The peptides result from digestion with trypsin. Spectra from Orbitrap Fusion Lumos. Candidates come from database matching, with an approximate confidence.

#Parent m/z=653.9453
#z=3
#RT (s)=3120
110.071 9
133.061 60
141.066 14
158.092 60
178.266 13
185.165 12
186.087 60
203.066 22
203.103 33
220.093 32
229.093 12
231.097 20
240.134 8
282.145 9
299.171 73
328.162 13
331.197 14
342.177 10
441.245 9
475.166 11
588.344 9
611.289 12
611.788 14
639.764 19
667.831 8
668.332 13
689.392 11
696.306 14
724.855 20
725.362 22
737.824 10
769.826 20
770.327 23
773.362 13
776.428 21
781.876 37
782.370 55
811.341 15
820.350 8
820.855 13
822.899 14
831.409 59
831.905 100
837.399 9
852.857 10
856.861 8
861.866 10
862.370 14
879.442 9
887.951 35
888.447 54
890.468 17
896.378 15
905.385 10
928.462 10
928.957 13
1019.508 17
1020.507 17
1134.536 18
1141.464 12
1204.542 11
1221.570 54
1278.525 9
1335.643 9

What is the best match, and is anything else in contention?
TEDEIHEDTAHLM[Oxidation]TTSN
Confidence: confident, 99%

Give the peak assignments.
110.071 H immonium | 133.061 y1 | 203.066 y2-NH3 | 203.103 a2 | 220.093 y2 | 231.097 b2 | 475.166 b4 | 639.764 b11(2+) | 696.306 b12(2+) | 769.826 b13(2+) | 770.327 b13(2+) M+1 | 811.341 b14-H2O(2+) | 820.350 b14(2+) | 820.855 b14(2+) M+1 | 856.861 y15-NH3(2+) | 861.866 b15-H2O(2+) | 862.370 b15-H2O(2+) M+1 | 905.385 b16-H2O(2+) | 1141.464 b10 | 1278.525 b11